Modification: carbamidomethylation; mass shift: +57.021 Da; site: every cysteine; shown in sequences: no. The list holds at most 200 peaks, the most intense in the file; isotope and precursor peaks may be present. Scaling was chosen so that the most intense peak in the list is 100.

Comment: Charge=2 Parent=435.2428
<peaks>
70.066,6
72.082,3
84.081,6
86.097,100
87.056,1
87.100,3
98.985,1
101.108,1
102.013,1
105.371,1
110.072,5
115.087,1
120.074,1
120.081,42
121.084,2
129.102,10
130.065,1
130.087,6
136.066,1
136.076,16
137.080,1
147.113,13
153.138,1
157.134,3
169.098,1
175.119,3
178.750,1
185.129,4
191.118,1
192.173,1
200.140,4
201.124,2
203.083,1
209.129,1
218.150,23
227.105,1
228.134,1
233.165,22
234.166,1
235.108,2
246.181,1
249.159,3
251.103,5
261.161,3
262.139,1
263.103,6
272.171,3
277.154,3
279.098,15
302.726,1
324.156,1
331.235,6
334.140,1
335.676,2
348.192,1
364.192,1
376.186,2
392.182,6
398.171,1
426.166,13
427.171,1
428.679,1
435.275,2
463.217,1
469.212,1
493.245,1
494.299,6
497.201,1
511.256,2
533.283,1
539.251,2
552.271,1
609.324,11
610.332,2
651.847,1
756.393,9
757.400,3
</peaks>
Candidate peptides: {"LFDYIAK": "99%"}
Elemental formula: C43H64N8O11
Monoisotopic mass: 868.4695 Da
Cleavages seen: 6 of 6
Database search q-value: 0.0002
From protein: Phosphotransferase (hxk-2, Q9XU15)
Location: 148-154
Taxon: Caenorhabditis elegans
Precursor neutral mass: 868.471 Da
Residues the ladder does not order: none
Marked peaks:
| m/z | ion |
|---|---|
| 147.11 | y1 |
| 218.15 | y2 |
| 331.24 | y3 |
| 494.30 | y4 |
| 609.32 | y5 |
| 756.39 | y6 |
| 261.16 | b2 |
| 376.19 | b3 |
| 539.25 | b4 |
| 129.10 | y1-H2O |
| 130.09 | y1-NH3 |
| 200.14 | y2-H2O |
| 201.12 | y2-NH3 |
| 233.17 | a2 |
| 348.19 | a3 |
| 511.26 | a4 |
| 157.13 | int. IA-CO |
| 185.13 | int. IA |
| 235.11 | int. FD-CO |
| 249.16 | int. YI-CO |
| 251.10 | int. DY-CO |
| 263.10 | int. FD |
| 277.15 | int. YI |
| 279.10 | int. DY |
| 392.18 | int. DYI |
| 426.17 | int. FDY |
| 463.22 | int. DYIA |
| 84.08 | imm(K-NH3) |
| 86.10 | imm(L/I) |
| 101.11 | imm(K) |
| 120.08 | imm(F) |
| 136.08 | imm(Y) |
| 87.10 | imm(L/I) isotope |
| 121.08 | imm(F) isotope |
| 137.08 | imm(Y) isotope |
| 234.17 | a2 isotope |
| 427.17 | int. FDY isotope |
| 610.33 | y5 isotope |
| 757.40 | y6 isotope |

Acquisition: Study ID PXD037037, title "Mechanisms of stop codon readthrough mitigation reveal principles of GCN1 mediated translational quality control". The study's record names Caenorhabditis elegans and Homo sapiens. For digestion, trypsin was used. These are HCD spectra acquired on Q Exactive HF.